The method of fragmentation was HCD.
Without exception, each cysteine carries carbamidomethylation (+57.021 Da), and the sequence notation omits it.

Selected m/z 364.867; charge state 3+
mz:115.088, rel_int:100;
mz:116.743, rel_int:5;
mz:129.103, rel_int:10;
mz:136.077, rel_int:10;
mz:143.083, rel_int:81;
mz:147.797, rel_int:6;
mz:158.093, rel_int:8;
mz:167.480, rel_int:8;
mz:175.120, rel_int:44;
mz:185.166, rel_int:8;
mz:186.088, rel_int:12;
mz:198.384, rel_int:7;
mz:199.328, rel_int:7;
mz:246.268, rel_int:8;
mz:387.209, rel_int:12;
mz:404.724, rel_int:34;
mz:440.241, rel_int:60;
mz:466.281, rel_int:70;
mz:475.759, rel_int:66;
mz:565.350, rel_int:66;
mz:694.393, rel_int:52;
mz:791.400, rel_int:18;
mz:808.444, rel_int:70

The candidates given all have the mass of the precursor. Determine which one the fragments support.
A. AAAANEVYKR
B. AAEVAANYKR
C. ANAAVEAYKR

A
Matching b and y ions: 9 for A, 4 for B and 3 for C.

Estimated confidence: high
Interpreted peaks:
115.088,a2+
136.077,imm. Y
143.083,b2+
158.093,y1-NH3+
175.120,y1+
186.088,internal AN
404.724,y6++
440.241,y7++
466.281,y3+
475.759,y8++
565.350,y4+
694.393,y5+
808.444,y6+